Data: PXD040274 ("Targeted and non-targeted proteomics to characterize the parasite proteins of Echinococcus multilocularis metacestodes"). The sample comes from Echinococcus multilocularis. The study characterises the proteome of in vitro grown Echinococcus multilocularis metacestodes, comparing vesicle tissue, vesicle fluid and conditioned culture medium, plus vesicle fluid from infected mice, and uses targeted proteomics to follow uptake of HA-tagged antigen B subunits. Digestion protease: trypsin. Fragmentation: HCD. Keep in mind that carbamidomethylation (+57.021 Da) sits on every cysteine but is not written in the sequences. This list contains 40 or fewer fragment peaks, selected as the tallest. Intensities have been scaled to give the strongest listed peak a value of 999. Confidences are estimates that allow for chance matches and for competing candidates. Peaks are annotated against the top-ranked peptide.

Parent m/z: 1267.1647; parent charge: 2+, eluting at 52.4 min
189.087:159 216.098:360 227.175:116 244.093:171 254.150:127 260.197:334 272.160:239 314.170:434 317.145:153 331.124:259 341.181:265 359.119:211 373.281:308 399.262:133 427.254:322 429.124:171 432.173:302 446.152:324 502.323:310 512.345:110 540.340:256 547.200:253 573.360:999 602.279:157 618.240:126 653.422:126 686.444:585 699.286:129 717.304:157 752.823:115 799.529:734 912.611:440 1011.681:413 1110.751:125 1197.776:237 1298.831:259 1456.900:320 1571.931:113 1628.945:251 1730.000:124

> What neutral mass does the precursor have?
Using (m/z − 1.00728) × 2, the mass is 2532.315 Da.

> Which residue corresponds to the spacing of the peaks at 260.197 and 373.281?
Measured gap 113.084 versus residue mass 113.084: a match to leucine or isoleucine (L/I).

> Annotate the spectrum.
189.087: int(TS), 216.098: int(SQ), 227.175: int(IL), 244.093: int(QD), 254.150: b3-H2O, 260.197: y2, 272.160: b3, 314.170: int(IAE), 317.145: int(TSQ), 331.124: int(SQD), 341.181: b4-H2O, 359.119: int(QDD), 373.281: y3, 399.262: int(SVVI), 427.254: int(LIAE), 432.173: int(TSQD), 446.152: int(SQDD), 502.323: y4, 573.360: y5, 602.279: b6, 686.444: y6, 717.304: b7, 799.529: y7, 912.611: y8, 1011.681: y9, 1110.751: y10, 1197.776: y11, 1298.831: y12, 1456.900: y14, 1571.931: y15, 1628.945: y16, 1730.000: y17

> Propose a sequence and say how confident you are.
1) VATSQDDSTGDGTTSVVILIAELLK: firm

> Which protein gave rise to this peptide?
T complex protein 1 subunit zeta (EmuJ_000140900, A0A077RCZ4), residues 80 to 104.

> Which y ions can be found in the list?
y2, y3, y4, y5, y6, y7, y8, y9, y10, y11, y12, y14, y15, y16 and y17.